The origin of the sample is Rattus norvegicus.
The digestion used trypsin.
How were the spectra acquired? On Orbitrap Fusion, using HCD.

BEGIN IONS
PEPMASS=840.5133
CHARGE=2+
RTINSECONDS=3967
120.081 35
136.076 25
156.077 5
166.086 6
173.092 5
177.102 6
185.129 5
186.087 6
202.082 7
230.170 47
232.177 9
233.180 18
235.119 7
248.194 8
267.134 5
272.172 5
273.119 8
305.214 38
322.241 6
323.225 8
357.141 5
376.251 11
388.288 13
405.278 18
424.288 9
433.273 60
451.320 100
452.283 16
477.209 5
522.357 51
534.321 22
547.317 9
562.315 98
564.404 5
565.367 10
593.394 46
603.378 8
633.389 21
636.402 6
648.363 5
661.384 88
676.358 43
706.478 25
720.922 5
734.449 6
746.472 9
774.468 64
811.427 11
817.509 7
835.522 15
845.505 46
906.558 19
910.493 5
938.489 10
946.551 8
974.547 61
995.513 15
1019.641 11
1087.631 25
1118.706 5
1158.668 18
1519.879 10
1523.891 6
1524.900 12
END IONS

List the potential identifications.
1. [+304.2071]-QEVLAELAAK[+304.2071] (confidence 99%)

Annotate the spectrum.
y1 at 451.320 | y2 at 522.357 | y3 at 593.394 | y4 at 706.478 | y5 at 835.522 | y6 at 906.558 | y7 at 1019.641 | y8 at 1118.706 | b1 at 433.273 | b2 at 562.315 | b3 at 661.384 | b4 at 774.468 | b5 at 845.505 | b6 at 974.547 | b7 at 1087.631 | b8 at 1158.668 | y5-H2O at 817.509 | a1 at 405.278 | a2 at 534.321 | a3 at 633.389 | a4 at 746.472 | a6 at 946.551 | int LA at 185.129 | tag ion at 305.214

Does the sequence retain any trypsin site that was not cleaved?
No site was missed.

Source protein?
Alanine aminotransferase 1 (Gpt, P25409), residues 380 to 389.

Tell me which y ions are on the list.
y1, y2, y3, y4, y5, y6, y7 and y8.